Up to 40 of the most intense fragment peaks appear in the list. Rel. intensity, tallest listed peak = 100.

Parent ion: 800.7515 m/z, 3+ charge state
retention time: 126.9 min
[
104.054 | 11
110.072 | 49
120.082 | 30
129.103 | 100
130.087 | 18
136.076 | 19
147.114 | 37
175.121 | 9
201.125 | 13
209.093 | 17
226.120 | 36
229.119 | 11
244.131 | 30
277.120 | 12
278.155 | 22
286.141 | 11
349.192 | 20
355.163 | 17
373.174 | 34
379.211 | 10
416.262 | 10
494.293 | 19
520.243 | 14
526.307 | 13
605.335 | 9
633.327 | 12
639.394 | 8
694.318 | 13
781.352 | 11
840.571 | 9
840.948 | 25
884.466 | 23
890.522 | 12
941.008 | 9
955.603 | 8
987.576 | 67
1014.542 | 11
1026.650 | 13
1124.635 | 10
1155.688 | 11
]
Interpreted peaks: y1 (147.114) | y2 (278.155) | y3 (349.192) | y8 (890.522) | y9 (987.576) | y9++ (494.293) | y10 (1124.635) | y16++ (840.948) | y17++ (884.466) | y18++ (941.008) | y19++ (1014.542) | b2 (244.131) | b3 (373.174) | b4 (520.243) | b5 (633.327) | y1-H2O (129.103) | y1-NH3 (130.087) | b2-H2O (226.120) | b3-H2O (355.163) | a5 (605.335) | internal LS (201.125) | internal EF (277.120) | internal PPFLA (526.307) | internal PPFLAI (639.394) | Imm-M (104.054) | Imm-H (110.072) | Imm-F (120.082)
Call: DKEFLSPSDSGLHPPFLAIAMK - confident
Modifications: none | Error: +5.5 ppm | Explained intensity: 81% | Bonds covered: 11 of 21 | Protein match: Lon protease homolog, mitochondrial (PIM1, Q5A6N1) | Position in protein: 169-190
Further peaks fit a co-eluting peptide: KSDLEADVLLVAIGR (2+), giving y1 (175.121) | y4 (416.262) | y8 (840.571) | y9 (955.603) | y11 (1155.688)

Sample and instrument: Sample: Candida albicans. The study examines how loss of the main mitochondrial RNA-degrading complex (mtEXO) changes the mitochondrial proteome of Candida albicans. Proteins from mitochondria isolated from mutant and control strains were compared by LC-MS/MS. Experimental condition: material: isolated mitochondria; extract: FASP trypsin digest. Digestion of the proteins employed trypsin. Spectra from LTQ Orbitrap Elite, fragmentation method HCD.